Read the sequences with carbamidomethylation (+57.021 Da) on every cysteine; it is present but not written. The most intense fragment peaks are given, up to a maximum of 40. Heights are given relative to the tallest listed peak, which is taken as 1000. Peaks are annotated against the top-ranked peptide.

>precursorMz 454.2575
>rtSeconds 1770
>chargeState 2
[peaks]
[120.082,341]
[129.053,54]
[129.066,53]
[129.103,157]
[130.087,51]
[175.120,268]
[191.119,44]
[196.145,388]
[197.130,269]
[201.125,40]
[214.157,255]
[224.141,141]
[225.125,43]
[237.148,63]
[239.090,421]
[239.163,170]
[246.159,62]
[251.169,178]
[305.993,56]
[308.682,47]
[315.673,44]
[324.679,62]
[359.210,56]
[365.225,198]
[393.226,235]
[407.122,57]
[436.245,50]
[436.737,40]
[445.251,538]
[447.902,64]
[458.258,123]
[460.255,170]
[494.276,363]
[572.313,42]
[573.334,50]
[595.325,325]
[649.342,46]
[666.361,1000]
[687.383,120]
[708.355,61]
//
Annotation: 175.120 y1 +R | 246.159 y2 +A | 393.226 y3 +F | 494.276 y4 +T | 595.325 y5 +T | 666.361 y6 +A | 324.679 y6-H2O(2+) | 224.141 b2-H2O | 225.125 b2-NH3 | 214.157 a2 | 445.251 prec-H2O(2+) | 120.082 immonium F
Suggested sequence: QIATTFAR
Chance of being right: 0.99
Next best: none found
Molecular formula: C40H66N12O12 | Explained intensity: 54% | Bonds covered: 6 of 7 | Source protein: Mitofusin-1 (MFN1, Q8IWA4) | Species: Homo sapiens | Order not shown by the fragments: Q1-I2

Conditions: Sample from Homo sapiens. Fragmentation: HCD.